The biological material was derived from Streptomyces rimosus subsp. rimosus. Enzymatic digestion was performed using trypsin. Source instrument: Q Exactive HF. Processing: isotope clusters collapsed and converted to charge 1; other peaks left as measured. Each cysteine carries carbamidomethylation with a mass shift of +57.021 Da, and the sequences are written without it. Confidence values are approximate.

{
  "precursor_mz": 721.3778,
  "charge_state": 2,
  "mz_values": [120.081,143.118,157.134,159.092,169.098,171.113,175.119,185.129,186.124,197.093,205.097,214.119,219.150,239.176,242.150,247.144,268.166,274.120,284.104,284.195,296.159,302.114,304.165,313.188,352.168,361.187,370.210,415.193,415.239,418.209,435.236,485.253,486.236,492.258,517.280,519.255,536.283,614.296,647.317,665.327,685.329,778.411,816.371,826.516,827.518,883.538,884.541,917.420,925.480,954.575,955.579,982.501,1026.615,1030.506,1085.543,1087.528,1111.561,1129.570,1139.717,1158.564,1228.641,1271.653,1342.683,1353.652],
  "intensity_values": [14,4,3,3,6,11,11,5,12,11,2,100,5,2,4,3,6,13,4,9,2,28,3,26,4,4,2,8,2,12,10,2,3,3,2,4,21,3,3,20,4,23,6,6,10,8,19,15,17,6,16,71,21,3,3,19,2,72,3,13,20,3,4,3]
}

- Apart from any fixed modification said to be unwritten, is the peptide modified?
  No, none.

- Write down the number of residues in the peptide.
  12 residues in total.

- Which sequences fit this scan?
  VNVFGFIETPYR [confident]

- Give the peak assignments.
  214.119 = b2; 1129.570 = y9; 982.501 = y8; 313.188 = b3; 778.411 = y6; 536.283 = y4; 1228.641 = y10; 665.327 = y5; 925.480 = y7; 120.081 = imm F; 186.124 = a2; 418.209 = y3-NH3; 175.119 = y1; 197.093 = b2-NH3; 435.236 = y3; 219.150 = internal-VF-CO; 1342.683 = y11; 352.168 = internal-FGF; 519.255 = y4-NH3; 361.187 = internal-NVF; 304.165 = internal-VFG; 247.144 = internal-VF; 647.317 = b6-NH3; 205.097 = internal-FG; 517.280 = b5; 296.159 = b3-NH3; 1111.561 = y9-H2O